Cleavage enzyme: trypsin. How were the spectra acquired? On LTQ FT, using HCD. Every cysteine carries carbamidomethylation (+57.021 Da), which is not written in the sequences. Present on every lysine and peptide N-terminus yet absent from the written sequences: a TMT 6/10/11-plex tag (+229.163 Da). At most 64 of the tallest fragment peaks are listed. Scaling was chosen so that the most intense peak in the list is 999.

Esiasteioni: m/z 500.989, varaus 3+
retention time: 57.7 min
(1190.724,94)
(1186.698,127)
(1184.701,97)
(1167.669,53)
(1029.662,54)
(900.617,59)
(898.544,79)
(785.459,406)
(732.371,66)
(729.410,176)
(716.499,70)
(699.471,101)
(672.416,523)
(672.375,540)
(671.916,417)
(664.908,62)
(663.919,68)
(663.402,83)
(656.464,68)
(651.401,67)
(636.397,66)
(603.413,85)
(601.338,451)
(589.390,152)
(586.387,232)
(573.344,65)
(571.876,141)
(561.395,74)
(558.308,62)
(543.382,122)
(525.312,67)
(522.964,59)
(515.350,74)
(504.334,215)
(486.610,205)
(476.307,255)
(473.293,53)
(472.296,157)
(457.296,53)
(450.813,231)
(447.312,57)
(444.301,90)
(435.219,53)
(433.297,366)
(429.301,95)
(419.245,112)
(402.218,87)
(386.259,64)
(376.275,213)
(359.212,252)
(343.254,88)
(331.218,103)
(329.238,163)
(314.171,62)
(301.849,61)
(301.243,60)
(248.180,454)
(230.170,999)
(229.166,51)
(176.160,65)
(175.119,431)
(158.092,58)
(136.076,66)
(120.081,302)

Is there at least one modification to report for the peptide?
No modification to report.

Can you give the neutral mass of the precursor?
From (m/z − 1.00728) × 3 we get 1499.945 Da.

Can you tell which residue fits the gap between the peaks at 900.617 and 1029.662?
A gap of 129.045 fits glutamate (E), residue mass 129.043.

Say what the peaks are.
- 230.17: tag ion
- 672.38: b4
- 601.34: b3
- 175.12: y1
- 785.46: b5
- 359.21: b1
- 586.39: y3-NH3
- 450.81: y6++
- 472.30: b2
- 571.88: y8++
- 331.22: a1
- 699.47: y4-NH3
- 444.30: a2
- 603.41: y3
- 898.54: b6
- 515.35: y2-NH3
- 716.50: y4
- 663.92: b8++
- 573.34: a3
- 314.17: int IEA
- 900.62: y6
- 158.09: y1-NH3
- 1029.66: y7

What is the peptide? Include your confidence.
EIEALIAKR (0.99)